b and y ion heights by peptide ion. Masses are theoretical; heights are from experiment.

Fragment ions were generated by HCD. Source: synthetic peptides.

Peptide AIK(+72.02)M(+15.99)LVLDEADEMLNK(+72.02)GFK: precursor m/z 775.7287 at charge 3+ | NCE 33
147.113; 29% [y1]
185.128; 6% [b2]
294.181; 14% [y2]
351.203; 43% [y3]
372.720; 8% [b6++]
385.245; 32% [b3]
429.262; 3% [b7++]
532.280; 49% [b4]
551.319; 36% [y4]
645.364; 67% [b5]
665.362; 92% [y5]
744.432; 75% [b6]
778.446; 100% [y6]
857.516; 20% [b7]
909.486; 72% [y7]
972.543; 11% [b8]
1038.529; 33% [y8]
1101.586; 7% [b9]
1153.556; 54% [y9]
1224.593; 17% [y10]
1468.662; 8% [y12]
1581.746; 5% [y13]

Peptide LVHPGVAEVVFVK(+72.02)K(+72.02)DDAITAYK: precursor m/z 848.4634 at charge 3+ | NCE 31
147.113; 59% [y1]
213.160; 8% [b2]
310.176; 75% [y2]
381.213; 25% [y3]
451.758; 10% [b9++]
482.261; 91% [y4]
603.361; 2% [b6]
648.838; 8% [y10++]
666.382; 11% [y6]
674.398; 4% [b7]
698.372; 28% [y11++]
781.409; 9% [y7]
803.441; 39% [b8]
896.436; 42% [y8]
902.509; 40% [b9]
1001.578; 100% [b10]
1096.552; 85% [y9]
1148.646; 38% [b11]
1215.649; 2% [y21++]
1247.715; 23% [b12]
1296.668; 30% [y10]
1395.737; 19% [y11]

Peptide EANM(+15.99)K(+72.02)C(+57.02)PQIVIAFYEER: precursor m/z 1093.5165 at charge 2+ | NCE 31
175.119; 12% [y1]
201.087; 1% [b2]
304.162; 11% [y2]
315.130; 10% [b3]
433.204; 16% [y3]
462.165; 25% [b4]
524.215; 1% [b8++]
580.757; 1% [b9++]
596.267; 24% [y4]
662.281; 12% [b5]
682.864; 1% [y11++]
743.336; 28% [y5]
814.373; 47% [y6]
822.312; 1% [b6]
927.457; 32% [y7]
941.939; 1% [b15++]
993.477; 1% [y15++]
1026.526; 37% [y8]
1139.609; 10% [y9]
1267.668; 3% [y10]
1364.721; 100% [y11]
1372.660; 1% [b11]
1724.868; 1% [y13]

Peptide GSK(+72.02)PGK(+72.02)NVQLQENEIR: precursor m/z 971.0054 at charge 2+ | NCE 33
175.119; 28% [y1]
288.203; 18% [y2]
345.177; 12% [b3]
417.246; 6% [y3]
442.230; 1% [b4]
499.251; 2% [b5]
531.289; 18% [y4]
660.331; 20% [y5]
699.367; 4% [b6]
750.394; 1% [y12++]
788.390; 36% [y6]
798.921; 83% [y13++]
898.979; 11% [y14++]
901.474; 42% [y7]
912.479; 2% [b8]
1029.532; 65% [y8]
1128.601; 35% [y9]
1242.644; 61% [y10]
1281.680; 1% [b11]
1442.760; 10% [y11]
1499.781; 19% [y12]
1596.834; 100% [y13]

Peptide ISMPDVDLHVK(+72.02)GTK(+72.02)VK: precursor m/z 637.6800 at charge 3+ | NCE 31
147.113; 64% [y1]
201.123; 41% [b2]
246.181; 11% [y2]
332.164; 8% [b3]
452.279; 3% [y7++]
520.809; 11% [y8++]
554.279; 1% [b10++]
577.351; 16% [y9++]
604.366; 8% [y5]
634.864; 4% [y10++]
643.312; 11% [b6]
654.337; 2% [b11++]
684.398; 20% [y11++]
741.912; 8% [y12++]
790.438; 100% [y13++]
804.483; 14% [y6]
855.958; 7% [y14++]
899.474; 43% [y15++]
903.551; 20% [y7]
1040.610; 22% [y8]
1153.694; 5% [y9]
1268.721; 9% [y10]

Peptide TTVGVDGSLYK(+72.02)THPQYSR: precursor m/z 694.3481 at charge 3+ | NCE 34
175.119; 16% [y1]
203.103; 29% [b2]
262.151; 8% [y2]
302.171; 4% [b3]
359.193; 12% [b4]
394.196; 2% [y6++]
425.214; 9% [y3]
544.778; 8% [y8++]
553.273; 6% [y4]
626.309; 15% [y9++]
650.326; 100% [y5]
682.852; 13% [y10++]
726.367; 9% [y11++]
754.878; 27% [y12++]
787.385; 42% [y6]
812.392; 34% [y13++]
830.425; 3% [b9]
861.926; 6% [y14++]
888.432; 51% [y7]
890.437; 33% [y15++]
939.971; 7% [y16++]
1088.548; 47% [y8]
1251.612; 36% [y9]
1364.696; 7% [y10]
1451.728; 4% [y11]
1508.749; 2% [y12]
1623.776; 3% [y13]

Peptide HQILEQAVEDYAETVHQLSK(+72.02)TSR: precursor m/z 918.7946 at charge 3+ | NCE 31
175.119; 27% [y1]
262.151; 10% [y2]
266.125; 100% [b2]
363.199; 16% [y3]
375.201; 1% [b6++]
379.209; 32% [b3]
410.719; 6% [b7++]
460.253; 2% [b8++]
492.293; 16% [b4]
514.778; 45% [y8++]
563.315; 8% [y4]
564.312; 17% [y9++]
582.288; 5% [b10++]
614.836; 5% [y10++]
621.336; 12% [b5]
650.347; 38% [y5]
663.820; 10% [b11++]
679.357; 7% [y11++]
699.338; 11% [b12++]
749.394; 12% [b6]
763.431; 20% [y6]
796.407; 7% [y13++]
820.431; 9% [b7]
853.921; 4% [y14++]
891.489; 41% [y7]
967.976; 3% [y16++]
996.477; 6% [b17++]
1003.495; 27% [y17++]
1028.548; 54% [y8]
1048.542; 7% [b9]
1067.524; 4% [y18++]
1096.535; 1% [b19++]
1127.617; 18% [y9]
1132.046; 17% [y19++]
1163.569; 20% [b10]
1188.588; 42% [y20++]
1228.664; 14% [y10]
1245.130; 18% [y21++]
1247.116; 2% [b21++]
1309.159; 1% [y22++]
1326.632; 5% [b11]
1357.707; 8% [y11]
1397.670; 7% [b12]
1428.744; 14% [y12]
1526.712; 2% [b13]
1591.807; 2% [y13]
1726.828; 2% [b15]
1835.877; 5% [y15]
1934.945; 3% [y16]

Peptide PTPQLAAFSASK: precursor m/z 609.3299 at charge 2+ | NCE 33
147.113; 54% [y1]
199.108; 34% [b2]
234.145; 16% [y2]
305.182; 9% [y3]
392.214; 13% [y4]
510.280; 100% [y10++]
539.282; 18% [y5]
560.803; 14% [y11++]
610.320; 19% [y6]
681.357; 48% [y7]
794.441; 87% [y8]
922.499; 26% [y9]
1019.552; 84% [y10]